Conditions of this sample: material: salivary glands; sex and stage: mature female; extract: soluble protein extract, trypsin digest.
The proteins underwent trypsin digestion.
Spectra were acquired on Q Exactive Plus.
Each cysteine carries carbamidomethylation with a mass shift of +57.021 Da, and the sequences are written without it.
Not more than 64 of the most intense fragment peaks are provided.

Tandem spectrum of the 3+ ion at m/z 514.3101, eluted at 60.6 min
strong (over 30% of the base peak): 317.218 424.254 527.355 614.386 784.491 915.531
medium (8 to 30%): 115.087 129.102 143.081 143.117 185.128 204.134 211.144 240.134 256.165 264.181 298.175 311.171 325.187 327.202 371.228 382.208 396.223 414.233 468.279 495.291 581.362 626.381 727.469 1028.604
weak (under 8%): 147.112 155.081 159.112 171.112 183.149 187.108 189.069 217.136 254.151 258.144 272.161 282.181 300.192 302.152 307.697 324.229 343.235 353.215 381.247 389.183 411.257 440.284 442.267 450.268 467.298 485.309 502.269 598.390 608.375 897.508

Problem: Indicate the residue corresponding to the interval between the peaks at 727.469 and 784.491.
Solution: The gap amounts to 57.022; the matching residue is glycine (G) at residue mass 57.021.

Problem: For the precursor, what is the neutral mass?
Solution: The calculation (m/z − 1.00728) × 3 returns 1539.908 Da.

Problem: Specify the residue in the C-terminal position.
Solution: Lysine, i.e. K.

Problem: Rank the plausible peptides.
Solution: AALASVIMGLSPILGK
Conf.: high
Not ruled out: none

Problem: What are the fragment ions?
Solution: y1 +K at 147.112, y2 +G at 204.134, y3 +L at 317.218, y3^2 at 159.112, y5 +PI at 527.355, y5^2 at 264.181, y6 +S at 614.386, y6^2 at 307.697, y7 +L at 727.469, y8 +G at 784.491, y9 +M at 915.531, b2 +AA at 143.081, b3 +L at 256.165, b4 +A at 327.202, b5 +S at 414.233, b7 +VI at 626.381, y1-H2O at 129.102, y2-NH3 at 187.108, y3-NH3 at 300.192, b5-H2O at 396.223, b6-H2O at 495.291, b7-H2O at 608.375, a2 at 115.087, a7 at 598.390, internal GL-CO at 143.117, internal GL at 171.112, internal PI-CO at 183.149, internal AL at 185.128, internal MG at 189.069, internal PI at 211.144, internal ASV-H2O at 240.134, internal LAS-H2O at 254.151, internal ASV at 258.144, internal LAS at 272.161, internal LSP at 298.175, internal IMG at 302.152, internal PIL at 324.229, internal LASV at 371.228, internal PILG at 381.247, internal MGLS at 389.183, internal LSPI at 411.257

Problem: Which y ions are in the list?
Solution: y1, y2, y3, y5, y6, y7, y8 and y9.

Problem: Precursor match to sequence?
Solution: The calculated m/z comes out at 514.3092, for an error of +1.7 ppm.

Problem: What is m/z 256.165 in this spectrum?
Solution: The ion observed at m/z 256.165 is b3. It represents the first 3 residues (AAL), charge 1+.